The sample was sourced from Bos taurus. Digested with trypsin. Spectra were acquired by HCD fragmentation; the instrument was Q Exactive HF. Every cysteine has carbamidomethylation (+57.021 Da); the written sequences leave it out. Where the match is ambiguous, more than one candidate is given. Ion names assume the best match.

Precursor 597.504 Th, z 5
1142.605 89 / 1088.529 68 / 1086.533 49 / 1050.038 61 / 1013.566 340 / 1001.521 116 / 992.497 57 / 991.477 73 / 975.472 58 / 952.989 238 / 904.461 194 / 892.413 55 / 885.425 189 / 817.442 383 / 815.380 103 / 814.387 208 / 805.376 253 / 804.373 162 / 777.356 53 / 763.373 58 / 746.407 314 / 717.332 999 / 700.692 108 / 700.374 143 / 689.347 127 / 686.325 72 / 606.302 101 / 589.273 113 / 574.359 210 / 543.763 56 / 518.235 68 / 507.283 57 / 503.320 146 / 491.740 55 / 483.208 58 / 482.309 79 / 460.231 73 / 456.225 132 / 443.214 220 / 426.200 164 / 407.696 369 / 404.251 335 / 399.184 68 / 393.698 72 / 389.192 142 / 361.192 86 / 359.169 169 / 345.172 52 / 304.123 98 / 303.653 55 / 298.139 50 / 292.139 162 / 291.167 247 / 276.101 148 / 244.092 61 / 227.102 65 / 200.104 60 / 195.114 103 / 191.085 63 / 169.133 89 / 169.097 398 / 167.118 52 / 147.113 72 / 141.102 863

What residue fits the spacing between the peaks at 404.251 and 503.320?
Here the gap is 99.069, a match for valine (V) with its residue mass of 99.068.

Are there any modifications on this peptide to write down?
No modification to report.

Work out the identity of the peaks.
y1 147.113
y3 291.167
y4 404.251
y5 503.320
y6 574.359
y8 746.407
y9 817.442
y11 1013.566
y11(2+) 507.283
y12 1142.605
y18(2+) 904.461
y19(2+) 952.989
y20(2+) 1001.521
y21(2+) 1050.038
y21(3+) 700.374
b2 169.097
b5 460.231
b7 686.325
b9 885.425
b9(2+) 443.214
b10(2+) 491.740
a2 141.102
PP-CO internal 167.118
PP internal 195.114
AQ internal 200.104
PE internal 227.102
AGD internal 244.092
PGH internal 292.139
PEA internal 298.139
PPGH internal 389.192
PEAQ internal 426.200
PGHPE internal 518.235
PGHPEA internal 589.273

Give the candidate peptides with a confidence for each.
{"APPGHPEAQPPPPSSEHKEPVAGDAVLGSK": 0.95}

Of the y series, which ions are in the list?
y1, y3, y4, y5, y6, y8, y9, y11, y12, y18, y19, y20 and y21.